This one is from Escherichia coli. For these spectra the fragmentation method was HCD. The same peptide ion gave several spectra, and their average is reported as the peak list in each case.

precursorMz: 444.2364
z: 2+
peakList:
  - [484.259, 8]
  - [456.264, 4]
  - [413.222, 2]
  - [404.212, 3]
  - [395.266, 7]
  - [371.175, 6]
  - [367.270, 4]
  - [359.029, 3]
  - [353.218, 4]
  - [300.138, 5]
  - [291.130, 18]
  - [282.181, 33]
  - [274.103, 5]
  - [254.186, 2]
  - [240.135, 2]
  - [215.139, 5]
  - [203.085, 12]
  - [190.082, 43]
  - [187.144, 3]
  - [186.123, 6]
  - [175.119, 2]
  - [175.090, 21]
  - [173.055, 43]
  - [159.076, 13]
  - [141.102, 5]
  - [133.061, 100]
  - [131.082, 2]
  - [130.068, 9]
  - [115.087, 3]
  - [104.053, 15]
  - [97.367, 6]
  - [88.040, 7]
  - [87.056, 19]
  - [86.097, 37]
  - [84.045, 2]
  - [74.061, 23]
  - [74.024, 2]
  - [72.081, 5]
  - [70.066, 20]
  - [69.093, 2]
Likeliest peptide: MAPALLTGN
How sure: firm, 99%
Other candidates: none found
Calculated monoisotopic mass: 886.4582 Da
Explained intensity: 88%
Cleavages seen: 7 of 8
Taxon: Escherichia coli
Order taken from the database: M1-A2
Ions assigned: 133.061 = y1; 190.082 = y2; 291.130 = y3; 404.212 = y4; 203.085 = b2; 300.138 = b3; 371.175 = b4; 484.259 = b5; 173.055 = y2-17; 274.103 = y3-17; 175.090 = a2; 456.264 = a5; 131.082 = int(TG-28); 159.076 = int(TG); 187.144 = int(LT-28); 215.139 = int(LT); 240.135 = int(APA); 282.181 = int(PAL); 353.218 = int(APAL); 395.266 = int(PALL); 70.066 = imm. P; 74.061 = imm. T; 86.097 = imm. L/I; 87.056 = imm. N; 104.053 = imm. M